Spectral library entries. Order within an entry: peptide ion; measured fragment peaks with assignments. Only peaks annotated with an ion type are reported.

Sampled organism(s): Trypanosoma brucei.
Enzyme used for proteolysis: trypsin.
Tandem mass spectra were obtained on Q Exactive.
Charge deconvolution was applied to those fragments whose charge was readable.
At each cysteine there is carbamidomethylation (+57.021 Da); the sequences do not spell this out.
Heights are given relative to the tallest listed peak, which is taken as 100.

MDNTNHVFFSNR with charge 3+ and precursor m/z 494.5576
104.054|65 immonium M
110.072|53 immonium H
120.081|33 immonium F
175.119|63 y1
247.075|9 b2
376.194|16 y3
523.264|29 y4
670.333|100 y5
769.401|51 y6
906.461|36 y7
1020.506|12 y8
1121.564|11 y9
1218.566|9 y10-NH3
1235.603|17 y10
1333.599|24 y11-NH3
1350.619|37 y11
Reliability: almost certain